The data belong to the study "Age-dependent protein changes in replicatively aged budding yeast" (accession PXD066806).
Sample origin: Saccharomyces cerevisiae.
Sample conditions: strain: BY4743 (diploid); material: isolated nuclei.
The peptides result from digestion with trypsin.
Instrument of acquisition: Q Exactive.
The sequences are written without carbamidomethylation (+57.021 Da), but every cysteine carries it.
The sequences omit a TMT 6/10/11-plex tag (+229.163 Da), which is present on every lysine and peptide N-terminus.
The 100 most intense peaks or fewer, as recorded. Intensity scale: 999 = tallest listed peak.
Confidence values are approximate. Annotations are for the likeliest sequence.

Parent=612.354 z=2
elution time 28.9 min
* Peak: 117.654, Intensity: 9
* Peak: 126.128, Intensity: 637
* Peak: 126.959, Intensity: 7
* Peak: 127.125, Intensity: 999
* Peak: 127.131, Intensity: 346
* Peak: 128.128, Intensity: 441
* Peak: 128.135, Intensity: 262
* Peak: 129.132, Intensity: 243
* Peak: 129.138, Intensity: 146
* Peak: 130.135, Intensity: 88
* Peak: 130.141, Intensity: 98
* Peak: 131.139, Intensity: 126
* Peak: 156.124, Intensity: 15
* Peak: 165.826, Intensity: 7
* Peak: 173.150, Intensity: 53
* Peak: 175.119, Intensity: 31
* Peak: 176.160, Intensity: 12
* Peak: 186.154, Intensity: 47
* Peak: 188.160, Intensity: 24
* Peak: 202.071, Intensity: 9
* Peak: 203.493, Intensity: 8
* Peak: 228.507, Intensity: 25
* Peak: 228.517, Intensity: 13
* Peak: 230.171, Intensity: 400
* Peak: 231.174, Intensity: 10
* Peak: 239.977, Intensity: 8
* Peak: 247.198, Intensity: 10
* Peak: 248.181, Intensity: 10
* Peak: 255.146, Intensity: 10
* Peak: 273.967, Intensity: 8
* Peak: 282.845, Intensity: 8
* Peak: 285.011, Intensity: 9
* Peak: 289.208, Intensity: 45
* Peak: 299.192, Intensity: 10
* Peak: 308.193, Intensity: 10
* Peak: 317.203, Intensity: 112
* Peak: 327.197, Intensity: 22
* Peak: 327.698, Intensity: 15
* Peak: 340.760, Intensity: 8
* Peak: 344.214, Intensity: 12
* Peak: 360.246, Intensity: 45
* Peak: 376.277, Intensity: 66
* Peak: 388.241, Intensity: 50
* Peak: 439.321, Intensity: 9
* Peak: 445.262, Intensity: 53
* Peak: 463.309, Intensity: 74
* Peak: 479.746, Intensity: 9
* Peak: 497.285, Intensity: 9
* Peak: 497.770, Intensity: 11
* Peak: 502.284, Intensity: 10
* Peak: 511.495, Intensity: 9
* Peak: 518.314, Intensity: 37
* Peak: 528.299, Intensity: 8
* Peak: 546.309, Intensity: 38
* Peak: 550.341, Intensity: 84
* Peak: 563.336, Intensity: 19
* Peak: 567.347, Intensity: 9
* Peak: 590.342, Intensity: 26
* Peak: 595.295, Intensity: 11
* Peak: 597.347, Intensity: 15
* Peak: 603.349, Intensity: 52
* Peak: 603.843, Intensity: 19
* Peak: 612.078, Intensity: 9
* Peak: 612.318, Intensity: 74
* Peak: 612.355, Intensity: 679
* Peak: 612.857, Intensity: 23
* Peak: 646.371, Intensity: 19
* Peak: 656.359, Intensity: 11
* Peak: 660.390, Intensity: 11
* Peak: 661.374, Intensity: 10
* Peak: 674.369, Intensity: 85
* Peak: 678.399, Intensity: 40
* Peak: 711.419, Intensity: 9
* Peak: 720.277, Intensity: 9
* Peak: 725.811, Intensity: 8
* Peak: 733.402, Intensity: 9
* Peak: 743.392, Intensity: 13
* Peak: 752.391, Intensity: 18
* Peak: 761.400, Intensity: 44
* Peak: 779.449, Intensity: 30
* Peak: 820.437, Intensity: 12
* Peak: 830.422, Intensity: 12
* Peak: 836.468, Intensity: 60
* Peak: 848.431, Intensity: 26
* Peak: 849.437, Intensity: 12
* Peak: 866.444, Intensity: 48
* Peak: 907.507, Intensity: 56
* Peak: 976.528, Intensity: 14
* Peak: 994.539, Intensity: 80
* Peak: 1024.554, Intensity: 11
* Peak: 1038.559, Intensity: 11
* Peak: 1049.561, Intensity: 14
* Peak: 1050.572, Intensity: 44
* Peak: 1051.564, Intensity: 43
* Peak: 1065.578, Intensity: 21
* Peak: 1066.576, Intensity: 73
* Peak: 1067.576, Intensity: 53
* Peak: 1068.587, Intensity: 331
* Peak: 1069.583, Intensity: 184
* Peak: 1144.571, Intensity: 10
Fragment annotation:
reporter ion: 126.13
reporter ion: 127.13
reporter ion: 127.13
reporter ion: 128.13
reporter ion: 128.14
reporter ion: 129.13
reporter ion: 129.14
reporter ion: 130.14
reporter ion: 130.14
reporter ion: 131.14
cleaved tag: 230.17
cleaved tag 13C: 231.17
a(1): 289.21
b(1): 317.20
a(2): 360.25
y(1): 376.28
b(2): 388.24
b(3): 445.26
y(2): 463.31
a(4): 518.31
b(4)-H2O: 528.30
b(4): 546.31
y(3): 550.34
parent-H2O²⁺: 603.35
parent-NH3²⁺: 603.84
parent²⁺: 612.36
parent²⁺ 13C: 612.86
a(5): 646.37
b(5)-H2O: 656.36
y(4)-H2O: 660.39
y(4)-NH3: 661.37
b(5): 674.37
y(4): 678.40
a(6): 733.40
b(6)-H2O: 743.39
b(6): 761.40
y(5): 779.45
a(7): 820.44
b(7)-H2O: 830.42
y(6): 836.47
b(7): 848.43
b(7) 13C: 849.44
y(7): 907.51
Matches:
* SAGTQSSK [99%]
PTMs: only the fixed ones | Theoretical neutral mass: 1222.6923 Da | Bond coverage: 7 of 7